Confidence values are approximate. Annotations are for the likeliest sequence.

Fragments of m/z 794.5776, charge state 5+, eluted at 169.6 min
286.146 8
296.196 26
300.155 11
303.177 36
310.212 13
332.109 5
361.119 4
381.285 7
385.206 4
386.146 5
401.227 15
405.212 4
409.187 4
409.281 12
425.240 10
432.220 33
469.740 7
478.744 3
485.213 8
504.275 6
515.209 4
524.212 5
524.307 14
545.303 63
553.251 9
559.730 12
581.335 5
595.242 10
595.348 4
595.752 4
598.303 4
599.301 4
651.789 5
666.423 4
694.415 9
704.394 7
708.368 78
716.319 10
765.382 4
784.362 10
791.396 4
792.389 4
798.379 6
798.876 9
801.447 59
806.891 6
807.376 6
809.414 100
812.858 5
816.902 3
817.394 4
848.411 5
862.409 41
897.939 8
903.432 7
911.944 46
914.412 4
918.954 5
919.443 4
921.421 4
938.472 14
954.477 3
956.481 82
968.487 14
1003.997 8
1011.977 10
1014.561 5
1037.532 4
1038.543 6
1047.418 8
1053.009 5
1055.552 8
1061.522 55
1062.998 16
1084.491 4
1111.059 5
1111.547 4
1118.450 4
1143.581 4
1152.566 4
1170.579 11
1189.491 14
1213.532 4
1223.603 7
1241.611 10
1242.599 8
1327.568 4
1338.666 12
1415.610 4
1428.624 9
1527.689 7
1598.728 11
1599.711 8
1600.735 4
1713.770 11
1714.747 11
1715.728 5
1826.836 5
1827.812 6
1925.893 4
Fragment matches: y4 504.275; y6 704.394; y7 801.447; y7^2+ 401.227; y9 1014.561; y10 1143.581; b5 553.251; b6 716.319; b7^2+ 409.187; b9 1047.418; b9^2+ 524.212; b10 1118.450; b10^2+ 559.730; b11 1189.491; b11^2+ 595.242; b12^2+ 651.789; y2-H2O 286.146; b9-H2O^2+ 515.209
Putative peptide: HIC[Carbamidomethyl]AAYTDDAALAELSSLC[Carbamidomethyl]EAVSTEFENVPSISLER - probable
Mods: carbamidomethylation on C3 and carbamidomethylation on C19 | Formula: C169H266N44O62S2 | Calculated monoisotopic mass: 3967.8456 Da | Share of listed intensity explained: 15% | Cleavages seen: 12 of 35 | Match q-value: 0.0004 | Measured neutral mass: 3967.852 Da

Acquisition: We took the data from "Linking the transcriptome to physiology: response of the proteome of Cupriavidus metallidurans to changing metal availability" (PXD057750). Organism(s): Cupriavidus metallidurans CH34. The sample: medium: Tris-buffered mineral salt medium with sodium gluconate. The proteins had been digested by trypsin. Peptides were fragmented with HCD and the spectra were recorded on Orbitrap Exploris 480.